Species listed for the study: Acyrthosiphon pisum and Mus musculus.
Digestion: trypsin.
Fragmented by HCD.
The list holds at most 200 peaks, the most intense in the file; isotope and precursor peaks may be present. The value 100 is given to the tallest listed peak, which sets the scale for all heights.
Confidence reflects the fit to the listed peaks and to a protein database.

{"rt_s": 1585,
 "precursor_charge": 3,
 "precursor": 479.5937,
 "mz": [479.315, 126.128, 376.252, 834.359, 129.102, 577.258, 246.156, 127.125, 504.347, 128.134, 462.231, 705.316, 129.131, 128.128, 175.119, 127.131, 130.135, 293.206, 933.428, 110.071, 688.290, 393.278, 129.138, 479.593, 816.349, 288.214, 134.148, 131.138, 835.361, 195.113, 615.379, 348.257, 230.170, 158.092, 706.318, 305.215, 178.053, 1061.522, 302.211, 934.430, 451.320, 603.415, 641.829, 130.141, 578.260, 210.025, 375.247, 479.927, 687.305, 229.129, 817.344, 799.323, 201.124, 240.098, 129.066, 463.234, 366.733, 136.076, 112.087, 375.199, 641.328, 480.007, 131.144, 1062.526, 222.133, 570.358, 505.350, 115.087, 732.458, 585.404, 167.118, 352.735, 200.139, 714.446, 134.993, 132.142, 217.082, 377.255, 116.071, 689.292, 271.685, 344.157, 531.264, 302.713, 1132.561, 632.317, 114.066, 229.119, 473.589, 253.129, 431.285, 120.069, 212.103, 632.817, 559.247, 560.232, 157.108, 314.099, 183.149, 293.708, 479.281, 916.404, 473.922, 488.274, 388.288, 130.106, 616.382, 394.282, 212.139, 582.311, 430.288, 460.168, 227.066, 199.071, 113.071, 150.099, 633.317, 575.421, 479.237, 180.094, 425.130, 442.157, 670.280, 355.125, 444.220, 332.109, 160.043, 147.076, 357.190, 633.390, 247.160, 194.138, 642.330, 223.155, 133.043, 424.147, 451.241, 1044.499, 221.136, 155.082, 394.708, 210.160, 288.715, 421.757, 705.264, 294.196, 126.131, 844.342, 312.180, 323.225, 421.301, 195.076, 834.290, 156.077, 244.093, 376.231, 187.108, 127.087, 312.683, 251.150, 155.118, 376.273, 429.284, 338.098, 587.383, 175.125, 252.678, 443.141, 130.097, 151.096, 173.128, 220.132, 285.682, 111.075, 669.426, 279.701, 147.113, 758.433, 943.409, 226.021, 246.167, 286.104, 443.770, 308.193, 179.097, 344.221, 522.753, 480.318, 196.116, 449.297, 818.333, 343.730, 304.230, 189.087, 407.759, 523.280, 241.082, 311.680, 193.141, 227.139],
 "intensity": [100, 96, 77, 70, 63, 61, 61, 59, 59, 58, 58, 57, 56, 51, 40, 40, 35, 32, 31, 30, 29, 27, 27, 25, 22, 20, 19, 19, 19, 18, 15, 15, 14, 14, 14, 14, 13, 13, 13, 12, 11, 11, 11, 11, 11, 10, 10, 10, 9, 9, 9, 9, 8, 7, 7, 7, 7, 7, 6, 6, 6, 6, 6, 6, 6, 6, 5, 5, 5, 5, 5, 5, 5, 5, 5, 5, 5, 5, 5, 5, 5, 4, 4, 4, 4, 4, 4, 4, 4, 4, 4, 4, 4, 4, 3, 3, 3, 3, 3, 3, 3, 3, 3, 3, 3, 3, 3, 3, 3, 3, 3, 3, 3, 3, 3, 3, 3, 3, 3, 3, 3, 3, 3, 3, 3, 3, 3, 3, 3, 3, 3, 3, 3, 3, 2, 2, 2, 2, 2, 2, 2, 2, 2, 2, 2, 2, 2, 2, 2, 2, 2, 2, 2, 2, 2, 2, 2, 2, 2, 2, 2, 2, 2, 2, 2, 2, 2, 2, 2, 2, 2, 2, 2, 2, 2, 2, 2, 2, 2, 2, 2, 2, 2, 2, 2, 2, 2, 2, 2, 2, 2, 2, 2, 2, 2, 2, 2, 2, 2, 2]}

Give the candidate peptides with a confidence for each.
1) AK(+304.21)VEQDSEAR - 0.99

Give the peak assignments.
y_1+ 175.119, y_2+ 246.156, y_3+ 375.199, y_4+ 462.231, y_5+ 577.258, y_6+ 705.316, y_7+ 834.359, y_8+ 933.428, b_2+ 504.347, b_2++ 252.678, b_3+ 603.415, b_3++ 302.211, b_4+ 732.458, b_4++ 366.733, b_6++ 488.274, y_1-H2O+ 157.108, y_1-NH3+ 158.092, y_2-NH3+ 229.129, y_3-H2O+ 357.190, y_3-H2O++ 179.097, y_4-H2O+ 444.220, y_5-H2O+ 559.247, y_5-NH3+ 560.232, y_6-H2O+ 687.305, y_6-NH3+ 688.290, y_6-H2O++ 344.157, y_7-H2O+ 816.349, y_8-NH3+ 916.404, b_3-H2O+ 585.404, b_3-H2O++ 293.206, b_4-H2O+ 714.446, b_5-H2O++ 421.757, b_7-NH3++ 523.280, a_3+ 575.421, p-H2O+++ 473.589, p+++ 479.593, internal SE-CO 189.087, internal SE-H2O 199.071, internal VE-CO 201.124, internal SE 217.082, internal VE 229.119, internal QD 244.093, internal DSE-H2O 314.099, internal DSE 332.109, internal EQDS 460.168, immonium R-NH3 112.087, cleaved tag 305.215, reporter 126.128, reporter 126.131, reporter 127.125, reporter 127.131, reporter 128.128, reporter 128.134, reporter 129.131, reporter 129.138, reporter 130.135, reporter 130.141, reporter 131.138, reporter 131.144, reporter 132.142, reporter 134.148, y_2+ isotope 247.160, b_3-H2O++ isotope 293.708, b_3++ isotope 302.713, y_4+ isotope 463.234, p-H2O+++ isotope 473.922, p+++ isotope 479.927, b_2+ isotope 505.350, y_5+ isotope 578.260, y_6-NH3+ isotope 689.292, y_6+ isotope 706.318, y_7+ isotope 835.361, y_8+ isotope 934.430

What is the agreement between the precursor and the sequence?
With a calculated m/z of 479.5937, the error comes to +0.1 ppm.